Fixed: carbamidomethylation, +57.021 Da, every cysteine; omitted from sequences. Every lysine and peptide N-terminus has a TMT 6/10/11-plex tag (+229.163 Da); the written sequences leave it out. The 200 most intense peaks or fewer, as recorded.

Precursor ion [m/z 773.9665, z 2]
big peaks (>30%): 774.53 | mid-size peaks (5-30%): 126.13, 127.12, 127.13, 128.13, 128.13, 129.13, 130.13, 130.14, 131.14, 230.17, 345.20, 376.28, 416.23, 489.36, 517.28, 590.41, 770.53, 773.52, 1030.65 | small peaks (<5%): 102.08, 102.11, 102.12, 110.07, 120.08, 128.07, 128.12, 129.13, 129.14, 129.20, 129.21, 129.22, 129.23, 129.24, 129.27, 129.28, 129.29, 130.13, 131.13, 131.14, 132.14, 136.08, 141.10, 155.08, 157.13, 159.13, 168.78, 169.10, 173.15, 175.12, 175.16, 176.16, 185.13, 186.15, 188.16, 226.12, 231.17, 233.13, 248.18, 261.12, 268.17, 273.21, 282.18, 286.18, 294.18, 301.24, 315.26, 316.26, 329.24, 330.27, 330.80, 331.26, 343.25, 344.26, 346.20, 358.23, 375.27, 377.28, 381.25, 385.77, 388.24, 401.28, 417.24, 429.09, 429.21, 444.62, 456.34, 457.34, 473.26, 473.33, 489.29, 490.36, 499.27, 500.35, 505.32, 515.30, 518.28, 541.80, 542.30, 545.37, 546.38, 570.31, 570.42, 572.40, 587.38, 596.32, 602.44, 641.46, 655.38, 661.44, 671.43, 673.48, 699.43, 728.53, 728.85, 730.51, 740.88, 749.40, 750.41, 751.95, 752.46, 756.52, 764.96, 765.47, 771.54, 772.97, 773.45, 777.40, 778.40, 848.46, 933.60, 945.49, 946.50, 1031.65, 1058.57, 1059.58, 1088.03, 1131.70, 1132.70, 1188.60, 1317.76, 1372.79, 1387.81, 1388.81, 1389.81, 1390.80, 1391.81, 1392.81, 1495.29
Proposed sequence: DATPYPALIK (confident)
Modified residues: only the fixed ones
Molecular formula: C67[13C]8H121N13[15N]2O19
Bond coverage: 9 of 9
Source protein: Insulin-degrading enzyme (Ide, P35559)
Organism: Rattus norvegicus
Neutral mass: 1545.918 Da
Order not fixed by the main ion series: none
Identified fragments: 376.28 (y1), 230.17 (whole tag), 128.13 (reporter ion), 130.14 (reporter ion), 128.13 (reporter ion), 129.13 (reporter ion), 130.13 (reporter ion), 131.14 (reporter ion), 126.13 (reporter ion), 127.12 (reporter ion), 127.13 (reporter ion), 489.36 (y2), 517.28 (b3), 770.53 (y5), 416.23 (b2), 345.20 (b1), 1030.65 (y7), 777.40 (b5), 1031.65 (y7 isotope), 602.44 (y3), 771.54 (y5 isotope), 388.24 (a2), 129.14 (reporter ion), 489.29 (a3), 749.40 (a5), 945.49 (b7), 231.17 (whole tag isotope), 518.28 (b3 isotope), 1058.57 (b8), 261.12 (PY internal), 185.13 (AL internal), 933.60 (y6), 282.18 (PAL internal), 136.08 (imm. Y), 129.13 (reporter ion), 169.10 (PA internal), 542.30 (PYPAL internal), 499.27 (b3-H2O), 131.13 (reporter ion), 377.28 (y1 isotope), 1059.58 (b8 isotope), 765.47 (precursor-H2O++ isotope), 429.21 (PYPA internal), 764.96 (precursor-H2O++), 673.48 (y4), 132.14 (reporter ion isotope), 596.32 (b4-H2O), 417.24 (b2 isotope), 1131.70 (y8), 128.12 (reporter ion), 490.36 (y2 isotope), 141.10 (PA-CO internal), 130.13 (reporter ion), 778.40 (b5 isotope), 655.38 (PYPALI internal), 946.50 (b7 isotope), 750.41 (a5 isotope), 1132.70 (y8 isotope), 157.13 (AL-CO internal), 233.13 (PY-CO internal), 385.77 (y5++), 131.14 (reporter ion), 346.20 (b1 isotope)

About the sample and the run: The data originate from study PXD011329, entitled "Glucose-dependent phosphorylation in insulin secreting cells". The material is from Rattus norvegicus. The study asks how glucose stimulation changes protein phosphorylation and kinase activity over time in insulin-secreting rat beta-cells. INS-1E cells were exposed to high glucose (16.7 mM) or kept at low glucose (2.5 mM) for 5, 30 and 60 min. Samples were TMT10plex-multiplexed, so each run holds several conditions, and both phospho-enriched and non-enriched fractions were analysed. Recorded for this sample: strain: INS-1E; material: cell lysate; medium: Krebs-Ringer bicarbonate HEPES buffer; multiplexed conditions: high glucose 16.7 mM and low glucose 2.5 mM at 5, 30 and 60 min. Enzyme used for proteolysis: trypsin. Instrument: LTQ Orbitrap Elite.